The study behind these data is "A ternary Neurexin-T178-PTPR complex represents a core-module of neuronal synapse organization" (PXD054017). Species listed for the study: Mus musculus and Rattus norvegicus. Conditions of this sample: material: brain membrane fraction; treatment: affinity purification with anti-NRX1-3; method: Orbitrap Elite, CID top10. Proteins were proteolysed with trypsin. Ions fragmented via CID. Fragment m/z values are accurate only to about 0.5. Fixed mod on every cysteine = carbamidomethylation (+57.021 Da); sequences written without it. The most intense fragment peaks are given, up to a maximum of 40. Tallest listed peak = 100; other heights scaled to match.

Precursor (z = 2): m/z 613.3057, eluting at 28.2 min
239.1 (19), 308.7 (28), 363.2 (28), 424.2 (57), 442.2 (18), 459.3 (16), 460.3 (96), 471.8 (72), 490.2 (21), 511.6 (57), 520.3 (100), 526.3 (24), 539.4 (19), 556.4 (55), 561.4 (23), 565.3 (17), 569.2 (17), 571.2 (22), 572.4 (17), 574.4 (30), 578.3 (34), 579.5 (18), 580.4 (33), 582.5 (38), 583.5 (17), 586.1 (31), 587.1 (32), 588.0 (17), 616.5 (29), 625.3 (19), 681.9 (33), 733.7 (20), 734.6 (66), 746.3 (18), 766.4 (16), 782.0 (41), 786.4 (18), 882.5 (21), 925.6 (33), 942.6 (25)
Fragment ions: y4 460.3; y5 +R 616.5; y5²⁺ 308.7; y8 +PND 942.6; y8²⁺ 471.8; y9²⁺ +P 520.3; b6 766.4; b9²⁺ +PST 526.3; y4-H2O 442.2; y3 or b3-H2O 363.2
Leading candidate: WPPNDRPSTR
Confidence: near certain, 99%
Close rivals: -
Calculated mass: 1224.6000 Da | Precursor mass error: -2.5 ppm | Share of listed intensity explained: 34% | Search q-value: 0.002 | Measured neutral mass: 1224.597 Da | Order not shown by the fragments: P3-D5, P7-T9